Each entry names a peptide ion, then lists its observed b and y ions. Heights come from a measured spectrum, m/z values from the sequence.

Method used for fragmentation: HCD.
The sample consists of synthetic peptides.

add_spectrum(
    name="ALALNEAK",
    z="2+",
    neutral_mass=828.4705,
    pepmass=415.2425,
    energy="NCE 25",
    moz=np.array([147.113, 185.128, 218.150, 256.166, 323.182, 379.724, 461.235, 574.320, 645.357, 758.441]),
    abundance=np.array([8, 30, 4, 6, 2, 3, 12, 18, 100, 5]),
    label=["y1+", "b2+", "y2+", "b3+", "y6++", "y7++", "y4+", "y5+", "y6+", "y7+"]
)

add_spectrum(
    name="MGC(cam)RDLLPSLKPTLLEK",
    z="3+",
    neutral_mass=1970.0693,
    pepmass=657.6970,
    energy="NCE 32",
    moz=np.array([147.113, 189.069, 276.155, 310.618, 349.100, 350.716, 367.160, 389.239, 414.763, 423.702, 471.305, 472.228, 502.324, 505.201, 514.821, 515.744, 563.348, 603.371, 619.890, 620.228, 636.334, 676.432, 684.860, 700.424, 733.312, 791.926, 828.519, 846.396, 892.011, 912.989, 920.522, 941.603, 943.449, 1028.635, 1030.481, 1125.688, 1143.565, 1271.660]),
    abundance=np.array([37, 1, 20, 5, 1, 6, 6, 12, 7, 6, 1, 5, 6, 3, 4, 5, 50, 4, 2, 15, 1, 1, 3, 100, 44, 3, 16, 97, 1, 2, 2, 7, 1, 10, 14, 24, 23, 5]),
    label=["y1+", "b2+", "y2+", "b5++", "b3+", "y6++", "b6++", "y3+", "y7++", "b7++", "y8++", "b8++", "y4+", "b4+", "y9++", "b9++", "y10++", "y5+", "y11++", "b5+", "b11++", "y12++", "b12++", "y6+", "b6+", "b14++", "y7+", "b7+", "y15++", "b16++", "y16++", "y8+", "b8+", "y9+", "b9+", "y10+", "b10+", "b11+"]
)

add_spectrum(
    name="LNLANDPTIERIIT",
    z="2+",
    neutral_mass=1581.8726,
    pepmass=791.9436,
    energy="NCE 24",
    moz=np.array([120.066, 228.134, 233.150, 341.218, 346.234, 412.255, 471.785, 502.335, 526.298, 586.320, 619.330, 621.838, 631.377, 641.325, 675.872, 678.380, 732.414, 735.402, 744.461, 839.426, 845.509, 942.562, 952.510, 1057.589, 1081.552, 1171.632, 1237.654, 1242.669, 1350.738, 1355.753, 1469.796]),
    abundance=np.array([1, 80, 10, 57, 1, 26, 3, 14, 11, 1, 24, 2, 24, 34, 62, 20, 47, 5, 6, 2, 5, 100, 4, 27, 3, 50, 5, 37, 9, 11, 1]),
    label=["y1+", "b2+", "y2+", "b3+", "y3+", "b4+", "y8++", "y4+", "b5+", "y10++", "b11++", "y11++", "y5+", "b6+", "b12++", "y12++", "b13++", "y13++", "y6+", "b8+", "y7+", "y8+", "b9+", "y9+", "b10+", "y10+", "b11+", "y11+", "b12+", "y12+", "y13+"]
)

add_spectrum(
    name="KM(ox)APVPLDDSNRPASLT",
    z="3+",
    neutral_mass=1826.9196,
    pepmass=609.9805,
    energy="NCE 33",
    moz=np.array([120.066, 233.150, 276.138, 320.678, 347.175, 444.228, 488.271, 535.763, 543.296, 640.349, 643.323, 644.373, 670.835, 719.361, 741.383, 753.433, 754.880, 758.416, 798.396, 845.448, 854.938, 960.474, 1075.501, 1188.585]),
    abundance=np.array([70, 10, 10, 14, 15, 8, 8, 2, 100, 2, 7, 4, 6, 2, 4, 5, 5, 7, 19, 14, 7, 9, 22, 5]),
    label=["y1+", "y2+", "b2+", "b6++", "b3+", "b4+", "y5+", "b10++", "b5+", "b6+", "y12++", "y6+", "b12++", "b13++", "y14++", "b7+", "b14++", "y7+", "b15++", "y8+", "b16++", "y9+", "y10+", "y11+"]
)

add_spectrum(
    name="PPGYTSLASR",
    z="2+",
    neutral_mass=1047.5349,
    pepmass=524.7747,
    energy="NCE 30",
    moz=np.array([175.119, 195.113, 252.134, 333.188, 415.198, 446.272, 476.248, 533.304, 634.352, 716.361, 787.398, 797.415, 854.437, 874.430, 951.489]),
    abundance=np.array([6, 4, 3, 2, 3, 2, 100, 8, 15, 2, 3, 7, 26, 2, 35]),
    label=["y1+", "b2+", "b3+", "y3+", "b4+", "y4+", "y9++", "y5+", "y6+", "b7+", "b8+", "y7+", "y8+", "b9+", "y9+"]
)

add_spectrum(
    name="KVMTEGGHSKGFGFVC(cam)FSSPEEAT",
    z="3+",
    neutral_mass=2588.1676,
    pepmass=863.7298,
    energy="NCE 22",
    moz=np.array([120.066, 191.103, 228.171, 320.145, 546.241, 633.273, 720.305, 732.359, 781.893, 861.908, 935.442, 978.958, 1022.474, 1135.522, 1200.043, 1231.044, 1235.562]),
    abundance=np.array([26, 28, 7, 9, 50, 12, 7, 15, 35, 22, 30, 36, 100, 35, 54, 10, 14]),
    label=["y1+", "y2+", "b2+", "y3+", "y5+", "y6+", "y7+", "b14++", "b15++", "b16++", "b17++", "b18++", "b19++", "b21++", "b22++", "y23++", "b23++"]
)

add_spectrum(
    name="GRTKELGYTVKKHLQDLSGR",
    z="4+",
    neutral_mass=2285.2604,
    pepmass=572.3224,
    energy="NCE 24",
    moz=np.array([175.119, 286.661, 319.172, 343.203, 371.714, 394.717, 432.257, 443.272, 453.246, 461.269, 463.246, 500.288, 503.769, 515.623, 527.294, 534.630, 537.982, 547.283, 553.304, 572.315, 572.325, 580.669, 591.341, 617.351, 619.011, 640.875, 656.706, 658.037, 675.342, 681.399, 685.399, 691.399, 742.421, 749.928, 772.931, 788.426, 801.442, 905.484, 925.485]),
    abundance=np.array([1, 1, 1, 1, 1, 1, 1, 1, 1, 1, 1, 1, 1, 1, 1, 1, 1, 1, 1, 100, 100, 1, 1, 1, 1, 1, 1, 1, 1, 1, 1, 1, 1, 1, 1, 1, 1, 1, 1]),
    label=["y1+", "b5++", "y3+", "b6++", "b7++", "y7++", "y4+", "b4+", "b8++", "y12+++", "y8++", "b13+++", "b9++", "y13+++", "y9++", "y14+++", "b14+++", "y5+", "b10++", "b5+", "y15+++", "b15+++", "y10++", "b11++", "b16+++", "y11++", "b17+++", "y17+++", "y6+", "b12++", "b6+", "y12++", "b7+", "b13++", "y13++", "y7+", "y14++", "b8+", "y8+"]
)

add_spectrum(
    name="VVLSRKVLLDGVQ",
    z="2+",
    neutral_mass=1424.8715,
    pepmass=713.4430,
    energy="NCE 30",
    moz=np.array([147.076, 199.144, 246.145, 303.166, 312.228, 391.766, 418.193, 448.308, 504.850, 531.277, 555.361, 557.833, 562.364, 590.874, 614.375, 640.408, 644.361, 663.909, 683.456, 743.430, 782.525, 871.525, 895.609, 1008.693, 1027.626, 1114.658, 1123.720, 1180.741, 1227.742, 1279.810]),
    abundance=np.array([100, 39, 19, 9, 6, 1, 10, 2, 4, 9, 5, 2, 37, 13, 9, 27, 7, 4, 9, 1, 20, 1, 16, 17, 1, 4, 17, 10, 8, 17]),
    label=["y1+", "b2+", "y2+", "y3+", "b3+", "b7++", "y4+", "b8++", "b9++", "y5+", "b5+", "y10++", "b10++", "b11++", "y11++", "b12++", "y6+", "y12++", "b6+", "y7+", "b7+", "y8+", "b8+", "b9+", "y9+", "y10+", "b10+", "b11+", "y11+", "b12+"]
)

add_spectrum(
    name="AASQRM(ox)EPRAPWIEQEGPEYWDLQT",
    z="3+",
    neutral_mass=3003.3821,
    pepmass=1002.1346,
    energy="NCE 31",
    moz=np.array([120.066, 143.081, 230.114, 248.124, 361.208, 514.273, 522.256, 557.775, 606.301, 661.309, 662.314, 699.341, 755.883, 790.351, 820.404, 825.378, 884.433, 948.955, 977.465, 1025.992, 1051.473, 1059.500, 1090.513, 1108.495, 1172.045, 1172.548, 1265.084, 1322.598, 1324.116, 1379.140]),
    abundance=np.array([10, 1, 80, 44, 11, 5, 7, 8, 2, 2, 5, 21, 40, 24, 44, 2, 37, 72, 60, 2, 3, 13, 100, 3, 60, 75, 18, 95, 23, 21]),
    label=["y1+", "b2+", "b3+", "y2+", "y3+", "b5+", "b9++", "b10++", "b11++", "b6+", "y5+", "b12++", "b13++", "b7+", "b14++", "y6+", "b15++", "b16++", "b17++", "b18++", "y8+", "y17++", "b19++", "y9+", "b20++", "y19++", "b21++", "b22++", "y21++", "b23++"]
)

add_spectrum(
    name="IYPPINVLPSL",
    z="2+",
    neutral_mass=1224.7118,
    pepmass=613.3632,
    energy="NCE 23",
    moz=np.array([132.102, 219.134, 277.155, 316.187, 374.207, 429.271, 471.260, 584.344, 698.387, 797.456, 852.519, 910.540, 949.572, 1094.625]),
    abundance=np.array([13, 5, 12, 100, 3, 16, 1, 1, 3, 18, 1, 33, 17, 2]),
    label=["y1+", "y2+", "b2+", "y3+", "b3+", "y4+", "b4+", "b5+", "b6+", "b7+", "y8+", "b8+", "y9+", "b10+"]
)

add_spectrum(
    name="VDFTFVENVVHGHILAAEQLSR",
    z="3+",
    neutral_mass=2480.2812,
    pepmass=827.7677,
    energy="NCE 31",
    moz=np.array([175.119, 215.103, 362.171, 375.235, 463.219, 503.294, 569.322, 597.833, 610.287, 632.336, 666.363, 703.373, 715.897, 765.431, 774.410, 822.452, 838.398, 886.974, 887.495, 936.508, 1000.579, 1010.042, 1060.566, 1134.100, 1137.637, 1191.614, 1194.659, 1331.718, 1430.786]),
    abundance=np.array([7, 30, 22, 3, 14, 6, 5, 4, 11, 6, 18, 12, 10, 4, 22, 23, 3, 46, 100, 49, 10, 38, 24, 8, 6, 6, 15, 11, 4]),
    label=["y1+", "b2+", "b3+", "y3+", "b4+", "y4+", "y10++", "y11++", "b5+", "y5+", "y12++", "y6+", "y13++", "y14++", "y7+", "y15++", "b7+", "y16++", "y8+", "y17++", "y9+", "y18++", "y19++", "y20++", "y10+", "y21++", "y11+", "y12+", "y13+"]
)